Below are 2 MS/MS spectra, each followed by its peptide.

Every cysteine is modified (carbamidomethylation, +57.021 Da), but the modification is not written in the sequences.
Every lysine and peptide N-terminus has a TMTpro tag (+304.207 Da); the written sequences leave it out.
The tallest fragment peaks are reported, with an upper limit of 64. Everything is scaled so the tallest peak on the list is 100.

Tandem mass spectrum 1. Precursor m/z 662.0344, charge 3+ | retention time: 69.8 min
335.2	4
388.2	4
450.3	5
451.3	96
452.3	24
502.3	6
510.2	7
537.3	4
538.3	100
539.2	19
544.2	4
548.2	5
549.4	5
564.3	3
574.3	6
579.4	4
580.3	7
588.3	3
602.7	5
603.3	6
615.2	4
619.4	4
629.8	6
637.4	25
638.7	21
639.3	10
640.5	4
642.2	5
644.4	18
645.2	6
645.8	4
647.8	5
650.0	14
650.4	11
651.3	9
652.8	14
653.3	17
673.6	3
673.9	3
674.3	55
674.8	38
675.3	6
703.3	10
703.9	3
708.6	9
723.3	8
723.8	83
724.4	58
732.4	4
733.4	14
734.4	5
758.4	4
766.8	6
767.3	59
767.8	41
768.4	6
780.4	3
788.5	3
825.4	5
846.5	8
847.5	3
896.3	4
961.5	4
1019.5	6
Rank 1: M[+15.9949]PAILDGEEAVSK, 0.99
Mods: oxidation on M1
Calculated mass: 1983.0844 Da
Protein: Abasic site processing protein HMCES (HMCES, Q96FZ2)
Position in protein: 213-225
Ion assignments: 451.3: y1 +K | 538.3: y2 +S | 637.4: y3 +V | 708.6: y4 +A | 733.4: b4 | 846.5: b5 +L | 961.5: b6 +D | 574.3: b8 2+ +GE | 638.7: b9 2+ +E | 674.3: b10 2+ +A | 723.8: b11 2+ +V | 767.8: b12 2+ +S | 619.4: y3-H2O | 539.2: y2 M+1 | 734.4: b4 M+1 | 847.5: b5 M+1

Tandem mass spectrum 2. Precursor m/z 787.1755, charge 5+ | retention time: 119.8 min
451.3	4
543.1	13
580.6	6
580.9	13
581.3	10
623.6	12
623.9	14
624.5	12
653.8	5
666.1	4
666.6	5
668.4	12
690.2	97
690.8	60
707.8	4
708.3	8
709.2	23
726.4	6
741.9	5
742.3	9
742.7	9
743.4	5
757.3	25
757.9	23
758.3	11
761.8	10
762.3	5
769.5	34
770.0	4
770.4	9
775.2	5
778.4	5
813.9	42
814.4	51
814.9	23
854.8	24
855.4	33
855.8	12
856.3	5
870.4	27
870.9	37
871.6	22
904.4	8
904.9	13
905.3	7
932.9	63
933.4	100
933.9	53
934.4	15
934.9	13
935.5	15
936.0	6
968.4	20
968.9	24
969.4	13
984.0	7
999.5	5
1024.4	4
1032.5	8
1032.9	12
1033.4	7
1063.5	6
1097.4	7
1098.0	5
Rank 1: FLNEHPGGEEVLLEQAGVDASESFEDVGHSSDAR, 0.90
Mods: only the fixed ones
Calculated mass: 3930.8469 Da
Protein: Cytochrome b5 type B (CYB5B, O43169)
Position in protein: 55-88
Ion assignments: 653.8: y12 2+ | 761.8: y14 2+ +SE | 854.8: y16 2+ +DA | 904.9: y17 2+ +V | 933.4: y18 2+ +G | 968.4: y19 2+ +A | 1032.9: y20 2+ +Q | 769.5: y22 3+ +LE | 707.8: b10 2+ | 757.3: b11 2+ +V | 814.4: b12 2+ +L | 870.9: b13 2+ +L

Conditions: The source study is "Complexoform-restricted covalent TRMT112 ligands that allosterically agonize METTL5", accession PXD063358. The material is from Homo sapiens. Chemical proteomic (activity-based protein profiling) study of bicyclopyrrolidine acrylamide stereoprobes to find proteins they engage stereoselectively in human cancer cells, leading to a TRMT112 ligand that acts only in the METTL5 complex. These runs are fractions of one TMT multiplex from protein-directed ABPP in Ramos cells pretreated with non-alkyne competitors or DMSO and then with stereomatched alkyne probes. Conditions of this sample: strain: Ramos; material: cells; extract: streptavidin enrichment of probe-labelled proteins (protein-directed ABPP); method: TMT multiplex, MS3, Orbitrap; multiplexed conditions: DMSO or competitors FWG-1A, FWG-1B, FWG-2A, FWG-2B (50 µM, 3 h) followed by alkyne probes FWG-3A, FWG-3B, FWG-4A, FWG-4B (10 µM, 1 h); fraction: 05. Digestion was done with trypsin. Fragmented using CID. Fragment tolerance: 0.5 m/z.